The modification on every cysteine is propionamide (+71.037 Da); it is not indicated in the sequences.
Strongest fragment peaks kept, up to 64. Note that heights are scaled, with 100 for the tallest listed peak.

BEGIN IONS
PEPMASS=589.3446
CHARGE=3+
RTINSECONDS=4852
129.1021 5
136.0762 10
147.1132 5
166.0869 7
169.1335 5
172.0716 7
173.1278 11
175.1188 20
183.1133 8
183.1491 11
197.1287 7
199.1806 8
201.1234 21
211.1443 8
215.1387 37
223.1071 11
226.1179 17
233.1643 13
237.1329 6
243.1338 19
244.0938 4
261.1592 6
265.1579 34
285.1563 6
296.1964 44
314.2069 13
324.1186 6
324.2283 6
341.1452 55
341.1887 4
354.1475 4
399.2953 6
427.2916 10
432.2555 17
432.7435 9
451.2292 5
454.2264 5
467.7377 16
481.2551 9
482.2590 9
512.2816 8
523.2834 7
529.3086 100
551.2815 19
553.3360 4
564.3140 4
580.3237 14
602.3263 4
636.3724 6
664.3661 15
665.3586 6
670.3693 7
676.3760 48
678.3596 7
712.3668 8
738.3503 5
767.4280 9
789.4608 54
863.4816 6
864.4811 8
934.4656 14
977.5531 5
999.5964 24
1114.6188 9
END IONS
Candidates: {"VTIIPQDPILFPGSLR": "confident"}
Modified residues: none
Elemental formula: C83H136N20O22
Calculated mass: 1765.0138 Da
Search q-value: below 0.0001
Protein match: ATP-binding cassette sub-family C member 6 (ABCC6, G5E626)
Position in protein: 1343-1358
Taxon: Bos taurus
Labelled peaks: 173.1278 a(2)+, 175.1188 y(1)+, 183.1133 b(2)-H2O+, 183.1491 int IP-CO, 197.1287 int TI-H2O, 201.1234 b(2)+, 211.1443 int IP, 215.1387 int TI, 226.1179 int PQ, 233.1643 int LF-CO, 244.0938 int QD, 261.1592 int LF, 265.1579 y(5)++, 296.1964 b(3)-H2O+, 314.2069 b(3)+, 324.2283 int IIP, 341.1452 int PQD, 399.2953 a(4)+, 427.2916 b(4)+, 432.2555 y(4)+, 454.2264 int IPQD, 512.2816 y(5)-NH3+, 529.3086 y(5)+, 551.2815 int PQDPI, 664.3661 int PQDPIL, 670.3693 y(12)++, 676.3760 y(6)+, 767.4280 b(7)+, 789.4608 y(7)+, 864.4811 b(8)+, 999.5964 y(9)+, 1114.6188 y(10)+

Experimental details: The biological material was derived from Bos taurus. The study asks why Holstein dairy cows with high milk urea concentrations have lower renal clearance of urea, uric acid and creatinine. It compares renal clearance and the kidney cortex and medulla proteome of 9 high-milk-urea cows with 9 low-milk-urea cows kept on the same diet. Experimental condition: strain: German Holstein; material: kidney cortex and medulla; medium: total mixed ration, 15% crude protein. Peptides were generated by digestion with trypsin. Spectrometer: Q Exactive HF.